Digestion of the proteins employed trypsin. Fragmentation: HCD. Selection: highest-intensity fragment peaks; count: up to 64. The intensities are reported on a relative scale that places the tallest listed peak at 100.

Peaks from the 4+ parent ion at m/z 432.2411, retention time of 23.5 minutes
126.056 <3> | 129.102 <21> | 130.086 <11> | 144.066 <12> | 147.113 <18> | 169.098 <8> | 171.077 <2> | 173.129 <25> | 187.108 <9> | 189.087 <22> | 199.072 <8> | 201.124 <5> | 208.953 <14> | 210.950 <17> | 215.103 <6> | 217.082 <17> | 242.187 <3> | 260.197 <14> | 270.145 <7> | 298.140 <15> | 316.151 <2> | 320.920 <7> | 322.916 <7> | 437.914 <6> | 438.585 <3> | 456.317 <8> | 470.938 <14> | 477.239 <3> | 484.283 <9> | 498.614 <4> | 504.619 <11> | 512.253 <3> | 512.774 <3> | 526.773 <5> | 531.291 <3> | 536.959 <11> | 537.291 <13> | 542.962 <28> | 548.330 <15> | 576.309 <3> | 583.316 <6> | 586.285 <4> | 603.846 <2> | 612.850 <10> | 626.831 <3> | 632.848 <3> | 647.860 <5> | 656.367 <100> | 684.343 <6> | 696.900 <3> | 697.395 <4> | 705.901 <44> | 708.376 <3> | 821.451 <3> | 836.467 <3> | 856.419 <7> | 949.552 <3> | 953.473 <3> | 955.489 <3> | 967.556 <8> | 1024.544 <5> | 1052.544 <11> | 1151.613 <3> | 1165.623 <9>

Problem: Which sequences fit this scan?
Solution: VDTVSEKPREEPVLK (prob. 0.99)

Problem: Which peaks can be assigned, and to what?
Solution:
  147.113 y1
  260.197 y2
  456.317 y4
  967.556 y8
  484.283 y8(2+)
  548.330 y9(2+)
  612.850 y10(2+)
  656.367 y11(2+)
  437.914 y11(3+)
  705.901 y12(2+)
  470.938 y12(3+)
  504.619 y13(3+)
  542.962 y14(3+)
  215.103 b2
  316.151 b3
  684.343 b12(2+)
  129.102 y1-H2O
  130.086 y1-NH3
  242.187 y2-H2O
  949.552 y8-H2O
  603.846 y10-H2O(2+)
  647.860 y11-NH3(2+)
  696.900 y12-H2O(2+)
  697.395 y12-NH3(2+)
  298.140 b3-H2O
  187.108 a2
  173.129 int TV-CO
  189.087 int DT-CO
  199.072 int DT-H2O
  201.124 int TV
  217.082 int DT

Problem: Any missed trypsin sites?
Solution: Yes; the enzyme missed 1, after R9.

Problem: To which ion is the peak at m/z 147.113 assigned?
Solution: m/z 147.113 represents y1, namely the last residue (K), charge 1+.